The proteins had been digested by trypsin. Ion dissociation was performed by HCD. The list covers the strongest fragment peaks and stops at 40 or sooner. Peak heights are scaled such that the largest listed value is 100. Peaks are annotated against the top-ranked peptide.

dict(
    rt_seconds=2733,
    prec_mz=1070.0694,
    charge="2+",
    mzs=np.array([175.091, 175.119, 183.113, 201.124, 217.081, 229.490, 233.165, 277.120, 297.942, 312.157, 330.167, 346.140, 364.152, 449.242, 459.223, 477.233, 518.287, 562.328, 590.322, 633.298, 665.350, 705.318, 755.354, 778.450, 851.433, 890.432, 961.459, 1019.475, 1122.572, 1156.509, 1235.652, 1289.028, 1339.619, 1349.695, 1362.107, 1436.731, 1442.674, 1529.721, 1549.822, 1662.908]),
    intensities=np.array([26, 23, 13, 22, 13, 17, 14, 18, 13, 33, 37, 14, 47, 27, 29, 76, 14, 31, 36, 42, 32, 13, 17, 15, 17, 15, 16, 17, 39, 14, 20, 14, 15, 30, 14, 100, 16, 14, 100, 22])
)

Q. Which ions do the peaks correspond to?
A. {"518.287": "y4", "665.350": "y5", "1122.572": "y9", "1235.652": "y10", "1349.695": "y11", "1436.731": "y12", "1549.822": "y13", "1662.908": "y14", "201.124": "b2", "330.167": "b3", "477.233": "b4", "590.322": "b5", "183.113": "b2-18", "312.157": "b3-18", "459.223": "b4-18", "449.242": "a4", "562.328": "a5", "217.081": "int. SE", "277.120": "int. EF", "346.140": "int. SEF-18", "364.152": "int. SEF"}

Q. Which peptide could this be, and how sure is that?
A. ISEFIISNINETIFEEIK 99%